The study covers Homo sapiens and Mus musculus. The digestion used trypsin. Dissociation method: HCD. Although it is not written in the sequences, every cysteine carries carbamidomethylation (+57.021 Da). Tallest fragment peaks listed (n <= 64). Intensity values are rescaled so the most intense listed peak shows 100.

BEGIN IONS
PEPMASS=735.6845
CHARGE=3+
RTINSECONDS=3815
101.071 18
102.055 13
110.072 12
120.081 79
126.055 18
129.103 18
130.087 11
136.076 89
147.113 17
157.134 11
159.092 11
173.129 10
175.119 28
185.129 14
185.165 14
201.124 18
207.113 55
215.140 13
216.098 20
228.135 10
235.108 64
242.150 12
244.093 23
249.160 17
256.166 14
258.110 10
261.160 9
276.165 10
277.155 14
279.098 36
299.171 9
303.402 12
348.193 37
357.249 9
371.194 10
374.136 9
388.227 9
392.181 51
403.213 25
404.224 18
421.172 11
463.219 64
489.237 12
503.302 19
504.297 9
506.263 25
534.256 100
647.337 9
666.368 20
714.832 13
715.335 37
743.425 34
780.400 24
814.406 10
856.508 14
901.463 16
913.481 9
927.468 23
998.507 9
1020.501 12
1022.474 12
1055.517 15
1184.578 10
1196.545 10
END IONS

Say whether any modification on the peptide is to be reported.
Yes, record oxidation on M9.

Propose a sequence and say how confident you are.
AYLVSNEPM[Oxidation]EGAFNYVQTR (99%)

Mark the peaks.
175.119 y1; 276.165 y2; 404.224 y3; 503.302 y4; 666.368 y5; 780.400 y6; 927.468 y7; 998.507 y8; 1055.517 y9; 1184.578 y10; 714.832 y12^2+; 235.108 b2; 348.193 b3; 207.113 a2; 258.110 EGA internal; 374.136 EPM[Oxidation] internal; 101.071 imm(Q); 102.055 imm(E); 120.081 imm(F); 136.076 imm(Y)

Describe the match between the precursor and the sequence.
Since the calculated m/z is 735.6809, the error works out to +4.9 ppm.

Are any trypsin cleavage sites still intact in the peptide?
No, none.